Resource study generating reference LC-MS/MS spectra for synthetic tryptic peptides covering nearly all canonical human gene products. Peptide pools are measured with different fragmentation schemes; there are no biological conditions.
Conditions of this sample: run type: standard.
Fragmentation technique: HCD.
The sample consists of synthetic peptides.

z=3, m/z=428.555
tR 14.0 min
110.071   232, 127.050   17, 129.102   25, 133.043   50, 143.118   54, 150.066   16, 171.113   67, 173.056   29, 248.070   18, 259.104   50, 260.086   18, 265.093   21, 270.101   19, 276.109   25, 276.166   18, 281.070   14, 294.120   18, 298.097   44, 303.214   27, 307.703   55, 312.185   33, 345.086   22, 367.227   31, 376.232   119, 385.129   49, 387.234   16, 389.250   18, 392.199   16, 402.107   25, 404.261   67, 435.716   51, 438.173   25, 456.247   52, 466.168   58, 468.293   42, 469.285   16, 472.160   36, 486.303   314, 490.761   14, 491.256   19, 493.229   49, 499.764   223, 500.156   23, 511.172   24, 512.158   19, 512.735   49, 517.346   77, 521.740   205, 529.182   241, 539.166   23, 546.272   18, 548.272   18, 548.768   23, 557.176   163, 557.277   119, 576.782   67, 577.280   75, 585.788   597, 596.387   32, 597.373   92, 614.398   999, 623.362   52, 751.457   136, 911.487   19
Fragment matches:
- 303.214: y2 +RK
- 404.261: y3 +T
- 517.346: y4 +L
- 614.398: y5 +P
- 307.703: y5²⁺
- 751.457: y6 +H
- 376.232: y6²⁺
- 911.487: y7 +C(+57.02)
- 456.247: y7²⁺
- 499.764: y8²⁺ +S
- 557.277: y9²⁺ +D
- 585.788: y10²⁺ +G
- 171.113: b2 +LG
- 129.102: y1-H2O
- 387.234: y3-NH3
- 596.387: y5-H2O
- 597.373: y5-NH3
- 367.227: y6-H2O²⁺
- 490.761: y8-H2O²⁺
- 548.272: y9-H2O²⁺
- 548.768: y9-NH3²⁺
- 576.782: y10-H2O²⁺
- 577.280: y10-NH3²⁺
- 143.118: a2
- 173.056: int GD
- 248.070: int SC(+57.02)
- 260.086: int GDS
- 270.101: int C(+57.02)H-CO
- 298.097: int C(+57.02)H
- 385.129: int SC(+57.02)H
- 468.293: int PLTR
- 500.156: int DSC(+57.02)H
- 110.071: imm(H)
- 133.043: imm(C(cam))
Best match: LGDSC(+57.02)HPLTRK (confidence 99%)
Elemental formula: C53H90N18O17S; Calculated monoisotopic mass: 1282.6452 Da; Share of listed intensity explained: 68%; Bond coverage: 9 of 10; Observed mass: 1282.643 Da